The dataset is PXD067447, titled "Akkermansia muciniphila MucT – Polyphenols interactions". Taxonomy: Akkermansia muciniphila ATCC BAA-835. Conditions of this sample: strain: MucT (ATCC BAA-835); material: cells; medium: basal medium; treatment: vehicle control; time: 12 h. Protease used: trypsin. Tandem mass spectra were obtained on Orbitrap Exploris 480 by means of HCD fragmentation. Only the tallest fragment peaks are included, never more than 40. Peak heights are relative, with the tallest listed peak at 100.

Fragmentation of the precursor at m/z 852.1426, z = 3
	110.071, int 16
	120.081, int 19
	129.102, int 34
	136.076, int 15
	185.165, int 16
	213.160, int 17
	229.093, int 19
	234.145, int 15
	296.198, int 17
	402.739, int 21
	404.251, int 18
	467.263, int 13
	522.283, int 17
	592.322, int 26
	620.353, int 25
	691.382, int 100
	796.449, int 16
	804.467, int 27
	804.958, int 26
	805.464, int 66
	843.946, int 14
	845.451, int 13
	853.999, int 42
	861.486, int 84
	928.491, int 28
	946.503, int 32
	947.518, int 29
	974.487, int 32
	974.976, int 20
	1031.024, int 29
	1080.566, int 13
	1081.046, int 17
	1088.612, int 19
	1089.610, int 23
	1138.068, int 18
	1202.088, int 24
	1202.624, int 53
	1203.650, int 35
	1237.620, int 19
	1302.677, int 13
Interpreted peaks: imm F 120.081, y1-H2O+ 129.102, a2+ 185.165, b2+ 213.160, int NGG 229.093, y2+ 234.145, b3-H2O+ 296.198, y8++ 402.739, y4+ 404.251, y7+ 691.382, y17-NH3++ 796.449, y8+ 804.467, y17++ 804.958, y9+ 861.486, b8-H2O+ 928.491, b8+ 946.503, y12+ 1088.612, y12+ isotope 1089.610
Top hit: VLTLGWEFPPLVNGGLGIACLGLSK
Certainty: high
PTMs: none
Elemental formula: C120H192N28O31S
Share of listed intensity explained: 49%
Bonds covered: 8 of 24
Source protein: starch synthase (Amuc_1869, B2UN72)
Position in protein: 6-30
Precursor neutral mass: 2553.406 Da